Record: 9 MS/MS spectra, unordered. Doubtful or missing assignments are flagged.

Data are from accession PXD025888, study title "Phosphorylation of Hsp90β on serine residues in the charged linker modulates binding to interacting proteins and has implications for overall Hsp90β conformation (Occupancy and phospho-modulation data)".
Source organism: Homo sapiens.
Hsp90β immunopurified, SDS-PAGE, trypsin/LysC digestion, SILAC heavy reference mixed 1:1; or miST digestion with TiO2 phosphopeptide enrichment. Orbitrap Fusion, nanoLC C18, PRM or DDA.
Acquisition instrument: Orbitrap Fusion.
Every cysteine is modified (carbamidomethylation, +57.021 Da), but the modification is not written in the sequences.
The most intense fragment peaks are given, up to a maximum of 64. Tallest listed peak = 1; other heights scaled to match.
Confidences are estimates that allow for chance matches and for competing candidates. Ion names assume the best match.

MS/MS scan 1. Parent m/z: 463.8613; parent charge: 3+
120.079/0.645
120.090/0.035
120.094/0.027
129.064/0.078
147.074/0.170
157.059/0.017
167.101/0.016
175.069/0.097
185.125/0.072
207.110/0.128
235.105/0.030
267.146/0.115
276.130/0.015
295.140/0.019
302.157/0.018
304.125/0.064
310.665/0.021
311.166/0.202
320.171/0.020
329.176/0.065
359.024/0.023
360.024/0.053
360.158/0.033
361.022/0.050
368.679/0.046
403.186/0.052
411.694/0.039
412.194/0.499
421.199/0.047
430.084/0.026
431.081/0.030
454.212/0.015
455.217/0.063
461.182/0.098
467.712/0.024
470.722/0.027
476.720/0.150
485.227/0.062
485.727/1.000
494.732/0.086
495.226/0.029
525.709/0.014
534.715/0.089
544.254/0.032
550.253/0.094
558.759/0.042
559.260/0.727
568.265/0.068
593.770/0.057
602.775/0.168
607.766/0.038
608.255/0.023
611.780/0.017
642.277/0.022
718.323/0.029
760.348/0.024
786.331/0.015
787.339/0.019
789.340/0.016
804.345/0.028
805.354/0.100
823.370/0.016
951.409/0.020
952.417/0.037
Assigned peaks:
* 185.13 = y1
* 329.18 = y3
* 360.16 = y6²⁺
* 461.18 = y8²⁺
* 534.72 = y9²⁺
* 175.07 = b2
* 311.17 = y3-H2O
* 455.22 = y5-H3PO4
* 368.68 = y7-H3PO4²⁺
* 412.19 = y8-H3PO4²⁺
* 485.73 = y9-H3PO4²⁺
* 525.71 = y9-H2O²⁺
* 559.26 = y10-H3PO4²⁺
* 602.78 = y11-H3PO4²⁺
* 157.06 = b2-H2O
* 304.13 = b3-H2O
* 147.07 = a2
* 207.11 = int(SF-CO)
* 235.11 = int(SF)
* 267.15 = int(FF-CO)
* 295.14 = int(FF)
* 120.08 = F immonium
Proposed peptide: SSFFSDR(+10.01)GS(+79.97)GSR(+10.01) - probable, 85% / SSFFSDR(+10.01)GSGS(+79.97)R(+10.01) - unlikely, 10%
Formula: C41[13C]12H81N10[15N]8O23P
Backbone bonds with an ion: 6 of 11
From protein: ATP-dependent RNA helicase DDX3X (DDX3X, O00571)
Position in protein: 82-93
Taxon: Homo sapiens

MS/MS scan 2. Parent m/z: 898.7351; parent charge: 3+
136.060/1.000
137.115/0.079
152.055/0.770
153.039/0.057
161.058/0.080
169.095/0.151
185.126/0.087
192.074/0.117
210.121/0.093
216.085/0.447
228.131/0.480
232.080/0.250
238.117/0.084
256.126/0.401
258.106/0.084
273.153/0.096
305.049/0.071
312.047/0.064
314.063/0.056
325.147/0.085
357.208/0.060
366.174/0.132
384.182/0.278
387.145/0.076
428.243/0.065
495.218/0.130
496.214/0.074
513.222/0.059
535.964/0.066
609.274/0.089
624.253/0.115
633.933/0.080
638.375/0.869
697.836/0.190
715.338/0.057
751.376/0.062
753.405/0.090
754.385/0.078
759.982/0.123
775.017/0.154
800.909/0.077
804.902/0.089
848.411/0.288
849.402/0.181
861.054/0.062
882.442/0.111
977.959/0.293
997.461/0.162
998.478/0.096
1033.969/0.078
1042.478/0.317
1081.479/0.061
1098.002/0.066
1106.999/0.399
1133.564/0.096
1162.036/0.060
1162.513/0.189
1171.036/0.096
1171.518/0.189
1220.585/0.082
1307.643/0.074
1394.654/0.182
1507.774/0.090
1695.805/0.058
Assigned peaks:
* 185.13 = y1
* 357.21 = y3
* 428.24 = y4
* 638.38 = y6
* 753.41 = y7
* 882.44 = y8
* 997.46 = y9
* 1133.56 = y10
* 1220.59 = y11
* 1307.64 = y12
* 1394.65 = y13
* 697.84 = y13²⁺
* 1507.77 = y14
* 754.39 = y14²⁺
* 804.90 = y15²⁺
* 1695.81 = y16
* 848.41 = y16²⁺
* 977.96 = y18²⁺
* 1042.48 = y19²⁺
* 1107.00 = y20²⁺
* 1171.04 = y21²⁺
* 1033.97 = y19-NH3²⁺
* 1098.00 = y20-H2O²⁺
* 1162.04 = y21-H2O²⁺
* 1162.51 = y21-NH3²⁺
* 256.13 = b3-H3PO4
* 384.18 = b4-H3PO4
* 513.22 = b5-H3PO4
* 228.13 = int(VQ)
* 258.11 = int(QE)
* 387.15 = int(QEE)
* 998.48 = y9 iso1
* 1171.52 = y21²⁺ iso1
Proposed peptide: SS(+79.97)VQEECVSTISSSK(+8.01)DEDPLAATR(+10.01) - possible, 50% / S(+79.97)SVQEECVSTISSSK(+8.01)DEDPLAATR(+10.01) - possible, 45%
From protein: tRNA methyltransferase 10 homolog C (TRMT10C, Q7L0Y3)
Position in protein: 72-95
Taxon: Homo sapiens

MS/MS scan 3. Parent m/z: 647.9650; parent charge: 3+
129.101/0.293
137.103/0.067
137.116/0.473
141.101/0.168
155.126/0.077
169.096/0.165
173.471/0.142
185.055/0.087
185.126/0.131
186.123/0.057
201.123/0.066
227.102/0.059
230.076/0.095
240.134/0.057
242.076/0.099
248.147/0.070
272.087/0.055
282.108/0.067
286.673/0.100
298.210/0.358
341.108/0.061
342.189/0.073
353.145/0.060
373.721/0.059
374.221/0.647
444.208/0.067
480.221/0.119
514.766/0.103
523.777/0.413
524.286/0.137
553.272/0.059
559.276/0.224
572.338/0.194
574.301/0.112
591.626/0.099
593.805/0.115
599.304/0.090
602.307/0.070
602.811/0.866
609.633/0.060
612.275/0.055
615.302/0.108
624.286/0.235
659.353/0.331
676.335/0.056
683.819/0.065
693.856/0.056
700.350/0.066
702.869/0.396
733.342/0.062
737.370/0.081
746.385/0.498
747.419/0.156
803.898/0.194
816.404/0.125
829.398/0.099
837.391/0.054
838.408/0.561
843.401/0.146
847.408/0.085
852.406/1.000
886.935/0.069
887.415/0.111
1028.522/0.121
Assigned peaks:
* 185.13 = y1
* 298.21 = y2
* 374.22 = y6²⁺
* 523.78 = y9²⁺
* 574.30 = y10²⁺
* 602.81 = y11²⁺
* 659.35 = y12²⁺
* 702.87 = y13²⁺
* 746.39 = y14²⁺
* 803.90 = y15²⁺
* 624.29 = y17³⁺
* 169.10 = b2
* 514.77 = y9-H2O²⁺
* 593.81 = y11-H2O²⁺
* 838.41 = y16-H3PO4²⁺
* 886.94 = y17-H3PO4²⁺
* 353.15 = b4-H3PO4
* 141.10 = a2
* 615.30 = parent-H3PO4³⁺
* 201.12 = int(SL)
* 227.10 = int(PE)
* 524.29 = y9²⁺ iso1
Proposed peptide: APS(+79.97)DSSLGTPSDGR(+10.01)PELR(+10.01) - confident, 98%
Formula: C63[13C]12H125N16[15N]8O33P
Backbone bonds with an ion: 12 of 17
From protein: Cdc42-interacting protein 4 (TRIP10, Q15642)
Position in protein: 294-311
Taxon: Homo sapiens

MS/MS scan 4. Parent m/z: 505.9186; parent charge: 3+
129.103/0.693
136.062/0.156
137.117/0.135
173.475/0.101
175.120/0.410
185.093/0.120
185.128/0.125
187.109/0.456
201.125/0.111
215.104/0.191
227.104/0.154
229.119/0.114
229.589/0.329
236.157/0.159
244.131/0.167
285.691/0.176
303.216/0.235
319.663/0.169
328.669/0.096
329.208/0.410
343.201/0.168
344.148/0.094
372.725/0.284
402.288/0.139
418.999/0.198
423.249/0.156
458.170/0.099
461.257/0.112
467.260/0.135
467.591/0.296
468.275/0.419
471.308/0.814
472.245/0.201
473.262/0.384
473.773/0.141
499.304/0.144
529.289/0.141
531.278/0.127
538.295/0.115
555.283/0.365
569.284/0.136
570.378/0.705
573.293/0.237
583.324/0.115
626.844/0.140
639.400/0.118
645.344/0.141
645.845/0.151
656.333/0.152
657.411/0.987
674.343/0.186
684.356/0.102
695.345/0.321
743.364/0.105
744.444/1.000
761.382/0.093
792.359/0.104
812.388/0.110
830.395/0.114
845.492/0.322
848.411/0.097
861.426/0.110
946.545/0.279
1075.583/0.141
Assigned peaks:
* 175.12 = y1
* 303.22 = y2
* 402.29 = y3
* 569.28 = y4
* 244.13 = b2
* 343.20 = b3
* 472.25 = b4
* 573.29 = b5
* 674.34 = b6
* 761.38 = b7
* 848.41 = b8
* 471.31 = y4-H3PO4
* 236.16 = y4-H3PO4²⁺
* 570.38 = y5-H3PO4
* 285.69 = y5-H3PO4²⁺
* 657.41 = y6-H3PO4
* 329.21 = y6-H3PO4²⁺
* 744.44 = y7-H3PO4
* 372.73 = y7-H3PO4²⁺
* 845.49 = y8-H3PO4
* 423.25 = y8-H3PO4²⁺
* 946.55 = y9-H3PO4
* 473.77 = y9-H3PO4²⁺
* 1075.58 = y10-H3PO4
* 538.30 = y10-H3PO4²⁺
* 645.34 = y12-H3PO4²⁺
* 227.10 = b2-NH3
* 555.28 = b5-H2O
* 656.33 = b6-H2O
* 328.67 = b6-H2O²⁺
* 743.36 = b7-H2O
* 830.40 = b8-H2O
* 473.26 = parent-H3PO4³⁺
* 187.11 = int(SV)
* 201.13 = int(VE-CO)
* 215.10 = int(DV)
* 229.12 = int(VE)
* 344.15 = int(DVE)
* 645.85 = y12-H3PO4²⁺ iso1
Proposed peptide: KDVETTSSVS(+79.97)VKR - confident, 99%
Formula: C59H107N18O26P
Backbone bonds with an ion: 11 of 12
From protein: BRCA1-A complex subunit RAP80 (UIMC1, Q96RL1)
Position in protein: 20-32
Taxon: Homo sapiens

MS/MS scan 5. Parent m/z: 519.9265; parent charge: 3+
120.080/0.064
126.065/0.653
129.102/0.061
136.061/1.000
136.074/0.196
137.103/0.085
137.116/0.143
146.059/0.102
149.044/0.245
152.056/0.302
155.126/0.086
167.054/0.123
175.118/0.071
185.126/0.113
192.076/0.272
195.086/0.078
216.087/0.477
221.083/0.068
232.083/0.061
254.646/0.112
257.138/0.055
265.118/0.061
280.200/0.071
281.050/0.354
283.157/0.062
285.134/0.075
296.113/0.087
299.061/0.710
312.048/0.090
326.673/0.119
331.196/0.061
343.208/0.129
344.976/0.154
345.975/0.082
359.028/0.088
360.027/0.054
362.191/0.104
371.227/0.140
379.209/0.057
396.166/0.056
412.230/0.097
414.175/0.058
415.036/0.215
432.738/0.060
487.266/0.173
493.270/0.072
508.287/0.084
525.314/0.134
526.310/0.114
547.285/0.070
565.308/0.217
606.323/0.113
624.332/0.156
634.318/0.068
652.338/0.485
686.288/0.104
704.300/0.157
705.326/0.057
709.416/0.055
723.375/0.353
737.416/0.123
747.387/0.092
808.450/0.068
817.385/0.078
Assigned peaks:
* 185.13 = y1
* 371.23 = y3
* 508.29 = y4
* 254.65 = y4²⁺
* 565.31 = y5
* 283.16 = y5²⁺
* 652.34 = y6
* 326.67 = y6²⁺
* 723.38 = y7
* 362.19 = y7²⁺
* 280.20 = b2
* 624.33 = b6-H3PO4
* 704.30 = b6-H2O
* 737.42 = b7-H3PO4
* 817.39 = b7-H2O
* 808.45 = b8-H3PO4
* 487.27 = parent-H3PO4³⁺
Proposed peptide: R(+10.01)LSS(+79.97)TSLASGHSVR(+10.01) - possible, 45% / R(+10.01)LS(+79.97)STSLASGHSVR(+10.01) - unlikely, 25% / R(+10.01)LSST(+79.97)SLASGHSVR(+10.01) - unlikely, 15% / R(+10.01)LSSTS(+79.97)LASGHSVR(+10.01) - unlikely, 10%
From protein: Serine/threonine-protein kinase D2 (PRKD2, Q9BZL6)
Position in protein: 195-208
Taxon: Homo sapiens

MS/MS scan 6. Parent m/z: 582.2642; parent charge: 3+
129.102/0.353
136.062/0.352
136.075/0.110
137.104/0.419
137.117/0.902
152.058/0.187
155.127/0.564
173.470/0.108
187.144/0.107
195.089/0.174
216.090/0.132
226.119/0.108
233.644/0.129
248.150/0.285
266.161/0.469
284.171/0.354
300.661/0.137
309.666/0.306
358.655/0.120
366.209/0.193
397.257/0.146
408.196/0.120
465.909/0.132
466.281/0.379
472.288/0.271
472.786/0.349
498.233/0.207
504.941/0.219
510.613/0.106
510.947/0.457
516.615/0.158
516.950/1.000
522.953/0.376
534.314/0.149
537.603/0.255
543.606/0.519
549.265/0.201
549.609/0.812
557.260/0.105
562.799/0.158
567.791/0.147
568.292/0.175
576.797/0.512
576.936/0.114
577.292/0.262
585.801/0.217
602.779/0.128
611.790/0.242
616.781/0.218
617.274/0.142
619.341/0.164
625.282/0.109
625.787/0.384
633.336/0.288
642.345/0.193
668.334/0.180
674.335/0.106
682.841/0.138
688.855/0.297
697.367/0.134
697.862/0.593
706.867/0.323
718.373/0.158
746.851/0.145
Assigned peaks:
* 155.13 = y1
* 284.17 = y2
* 397.26 = y3
* 534.31 = y4
* 358.66 = b5²⁺
* 137.12 = y1-H2O
* 266.16 = y2-H2O
* 309.67 = b5-H3PO4²⁺
* 366.21 = b6-H3PO4²⁺
* 557.26 = b9-H3PO4²⁺
* 625.79 = b10-H3PO4²⁺
* 746.85 = b12-H3PO4²⁺
* 549.61 = parent-H3PO4³⁺
Proposed peptide: ESR(+10.01)R(+10.01)S(+79.97)LTNS(+79.97)HLEK(+8.01) - possible, 60% / ESR(+10.01)R(+10.01)S(+79.97)LT(+79.97)NSHLEK(+8.01) - unlikely, 35%
From protein: Sodium-coupled neutral amino acid symporter 1 (SLC38A1, Q9H2H9)
Position in protein: 48-60
Taxon: Homo sapiens

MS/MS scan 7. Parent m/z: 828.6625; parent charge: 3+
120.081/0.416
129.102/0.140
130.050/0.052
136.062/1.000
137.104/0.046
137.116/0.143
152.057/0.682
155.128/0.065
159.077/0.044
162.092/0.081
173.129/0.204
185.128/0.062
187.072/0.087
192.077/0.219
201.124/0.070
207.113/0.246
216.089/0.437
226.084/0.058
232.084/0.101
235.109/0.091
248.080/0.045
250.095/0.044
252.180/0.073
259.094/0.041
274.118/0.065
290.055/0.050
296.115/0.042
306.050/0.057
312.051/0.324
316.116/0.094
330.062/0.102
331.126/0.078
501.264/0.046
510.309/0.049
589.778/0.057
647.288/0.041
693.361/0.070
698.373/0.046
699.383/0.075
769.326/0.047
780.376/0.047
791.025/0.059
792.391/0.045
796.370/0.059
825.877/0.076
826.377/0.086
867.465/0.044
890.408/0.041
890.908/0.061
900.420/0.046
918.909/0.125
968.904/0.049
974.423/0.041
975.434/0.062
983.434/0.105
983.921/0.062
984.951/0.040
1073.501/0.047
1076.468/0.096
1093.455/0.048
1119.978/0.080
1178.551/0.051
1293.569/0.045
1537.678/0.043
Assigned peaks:
* 155.13 = y1
* 207.11 = y3²⁺
* 693.36 = y5
* 235.11 = b2
* 1093.46 = b10
* 137.12 = y1-H2O
* 1178.55 = y10-H3PO4
* 589.78 = y10-H3PO4²⁺
* 1293.57 = y11-H3PO4
* 647.29 = y11-H3PO4²⁺
* 1537.68 = y13-H3PO4
* 769.33 = y13-H3PO4²⁺
* 825.88 = y14-H3PO4²⁺
* 890.41 = y15-H3PO4²⁺
* 918.91 = y16-H3PO4²⁺
* 983.43 = y17-H3PO4²⁺
* 1076.47 = y19-H3PO4²⁺
* 1119.98 = y20-H3PO4²⁺
* 274.12 = b3-H2O
* 316.12 = int(GEE)
* 120.08 = F immonium
* 826.38 = y14-H3PO4²⁺ iso1
* 890.91 = y15-H3PO4²⁺ iso1
* 983.92 = y17-H3PO4²⁺ iso1
Proposed peptide: FSGEEGEIEDDES(+79.97)GTENR(+10.01)EEK(+8.01) - likely, 75% / FSGEEGEIEDDESGT(+79.97)ENR(+10.01)EEK(+8.01) - unlikely, 20%
From protein: Thyroid hormone receptor-associated protein 3 (THRAP3, Q9Y2W1)
Position in protein: 927-947
Taxon: Homo sapiens

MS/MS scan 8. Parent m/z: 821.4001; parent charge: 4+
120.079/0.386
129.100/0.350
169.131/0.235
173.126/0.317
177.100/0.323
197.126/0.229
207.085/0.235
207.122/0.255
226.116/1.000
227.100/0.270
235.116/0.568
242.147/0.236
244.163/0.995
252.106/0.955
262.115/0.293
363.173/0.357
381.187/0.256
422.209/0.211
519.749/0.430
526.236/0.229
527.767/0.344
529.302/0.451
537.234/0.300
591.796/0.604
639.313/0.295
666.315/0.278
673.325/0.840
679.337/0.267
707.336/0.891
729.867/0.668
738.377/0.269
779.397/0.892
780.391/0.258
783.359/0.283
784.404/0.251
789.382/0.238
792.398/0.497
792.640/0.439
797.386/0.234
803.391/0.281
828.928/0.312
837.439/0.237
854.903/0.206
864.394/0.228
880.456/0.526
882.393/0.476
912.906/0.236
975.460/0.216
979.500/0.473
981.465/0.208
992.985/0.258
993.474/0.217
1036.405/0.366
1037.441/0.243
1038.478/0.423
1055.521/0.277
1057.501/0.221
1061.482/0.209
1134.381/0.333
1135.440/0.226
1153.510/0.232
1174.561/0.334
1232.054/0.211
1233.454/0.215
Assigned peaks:
* 244.16 = y2
* 882.39 = y7
* 981.47 = y8
* 1038.48 = y9
* 519.75 = y9²⁺
* 1153.51 = y10
* 912.91 = y16²⁺
* 1232.05 = y21²⁺
* 252.11 = b2
* 422.21 = b4
* 537.23 = b5
* 707.34 = b7
* 527.77 = b10²⁺
* 591.80 = b11²⁺
* 673.33 = b12²⁺
* 729.87 = b13²⁺
* 779.40 = b14²⁺
* 828.93 = b15²⁺
* 129.10 = y1-H2O
* 864.39 = y7-H2O
* 1055.52 = y10-H3PO4
* 803.39 = b8-NH3
* 679.34 = a7
* 207.12 = int(PH-CO)
* 235.12 = int(PH)
* 363.17 = int(PHQ)
* 526.24 = int(PHQY)
* 639.31 = int(PHQYI)
* 738.38 = int(PHQYIV)
Proposed peptide: HNGIDGLIPHQYIVVQDTEDGVVERSS(+79.97)PK - probable, 85% / HNGIDGLIPHQYIVVQDTEDGVVERS(+79.97)SPK - unlikely, 15%
Formula: C139H221N40O50P
Backbone bonds with an ion: 16 of 28
From protein: SLIT-ROBO Rho GTPase-activating protein 2 (SRGAP2, O75044)
Position in protein: 770-798
Taxon: Homo sapiens

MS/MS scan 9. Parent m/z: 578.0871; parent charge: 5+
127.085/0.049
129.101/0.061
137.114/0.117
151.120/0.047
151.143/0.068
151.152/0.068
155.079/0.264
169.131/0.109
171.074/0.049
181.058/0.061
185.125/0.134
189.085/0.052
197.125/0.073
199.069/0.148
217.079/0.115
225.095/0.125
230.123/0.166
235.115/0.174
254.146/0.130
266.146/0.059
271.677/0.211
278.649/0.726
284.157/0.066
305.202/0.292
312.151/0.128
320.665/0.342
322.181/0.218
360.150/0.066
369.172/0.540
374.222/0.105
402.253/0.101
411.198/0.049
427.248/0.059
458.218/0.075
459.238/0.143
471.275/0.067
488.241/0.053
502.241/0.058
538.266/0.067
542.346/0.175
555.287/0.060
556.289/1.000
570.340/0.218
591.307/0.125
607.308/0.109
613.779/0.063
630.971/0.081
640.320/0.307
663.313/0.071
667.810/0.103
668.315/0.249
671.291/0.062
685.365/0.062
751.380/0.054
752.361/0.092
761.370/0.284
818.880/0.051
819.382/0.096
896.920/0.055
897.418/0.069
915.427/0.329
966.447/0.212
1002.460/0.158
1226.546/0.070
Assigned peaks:
* 185.13 = y1
* 322.18 = y2
* 459.24 = y3
* 230.12 = y3²⁺
* 556.29 = y4
* 278.65 = y4²⁺
* 915.43 = y7
* 458.22 = y7²⁺
* 1002.46 = y8
* 1226.55 = y10
* 613.78 = y10²⁺
* 663.31 = y11²⁺
* 761.37 = y13²⁺
* 818.88 = y14²⁺
* 896.92 = y16²⁺
* 217.08 = b2
* 897.42 = y7-H2O
* 752.36 = y13-H2O²⁺
* 199.07 = b2-H2O
* 312.15 = b3-H2O
* 189.09 = a2
* 127.09 = int(PG-CO)
* 155.08 = int(PG)
* 169.13 = int(PV-CO)
* 197.13 = int(PV)
* 225.10 = int(SH)
* 235.12 = int(PH)
* 254.15 = int(VPG)
* 305.20 = int(PAK(+8.01))
* 360.15 = int(PFD)
* 369.17 = int(PGVD)
* 411.20 = int(VSHS)
* 607.31 = int(PVVSHS)
* 668.32 = int(PAK(+8.01)S(+79.97)PV)
* 819.38 = y14²⁺ iso1
Proposed peptide: ESIPAK(+8.01)S(+79.97)PVPGVDPVVSHSPFDPHHR(+10.01) - probable, 85% / ES(+79.97)IPAK(+8.01)SPVPGVDPVVSHSPFDPHHR(+10.01) - unlikely, 5%
Formula: C113[13C]12H191N30[15N]6O40P
Backbone bonds with an ion: 12 of 25
From protein: Nuclear receptor corepressor 1 (NCOR1, O75376)
Position in protein: 1527-1552
Taxon: Homo sapiens